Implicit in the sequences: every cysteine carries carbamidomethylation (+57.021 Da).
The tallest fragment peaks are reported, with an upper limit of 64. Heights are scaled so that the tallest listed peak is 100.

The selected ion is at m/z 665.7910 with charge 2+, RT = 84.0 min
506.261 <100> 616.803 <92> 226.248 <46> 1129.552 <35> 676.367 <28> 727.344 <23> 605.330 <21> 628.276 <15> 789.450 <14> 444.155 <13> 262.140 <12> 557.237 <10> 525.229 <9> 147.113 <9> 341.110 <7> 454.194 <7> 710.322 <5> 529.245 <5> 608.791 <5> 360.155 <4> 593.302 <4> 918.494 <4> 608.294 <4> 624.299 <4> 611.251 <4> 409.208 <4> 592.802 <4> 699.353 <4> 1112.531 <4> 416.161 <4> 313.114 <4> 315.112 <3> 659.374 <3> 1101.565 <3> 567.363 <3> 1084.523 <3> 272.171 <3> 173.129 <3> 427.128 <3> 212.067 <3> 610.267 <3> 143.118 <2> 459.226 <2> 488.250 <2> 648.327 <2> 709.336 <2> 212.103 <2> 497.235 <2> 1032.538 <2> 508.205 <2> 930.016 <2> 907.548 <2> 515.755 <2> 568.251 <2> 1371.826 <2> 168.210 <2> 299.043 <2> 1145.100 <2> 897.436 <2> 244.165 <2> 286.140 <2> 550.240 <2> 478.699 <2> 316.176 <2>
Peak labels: 147.113 = y1 | 262.140 = y2 | 299.043 = b2 | 315.112 = b3-H3PO4 | 360.155 = internal PFD | 409.208 = y3 | 444.155 = b4-H3PO4 | 459.226 = internal VPFD | 488.250 = y4-H2O | 506.261 = y4 | 557.237 = b5-H3PO4 | 605.330 = y5 | 616.803 = precursor-H3PO4(2+) | 628.276 = b6-H3PO4 | 676.367 = y6 | 727.344 = b7-H3PO4 | 789.450 = y7 | 918.494 = y8 | 1032.538 = y9 | 1101.565 = y10-H3PO4
Potential peptides:
  MS[+79.9663]NELAVPFDK (0.99)
Calculated monoisotopic mass: 1329.5676 Da | Neutral mass: 1329.567 Da | Stretches of unproven order: M1-S2

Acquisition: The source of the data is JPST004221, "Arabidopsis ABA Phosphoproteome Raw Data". The biological material was derived from Arabidopsis thaliana. Recorded for this sample: strain: Col-0; genotype: wild type; material: root; treatment: abscisic acid (ABA); dose: 50 µM; time: 0 min; extract: phosphopeptide enrichment (HAMMOC). Proteins were digested with trypsin. Data were collected with HCD fragmentation on Q Exactive.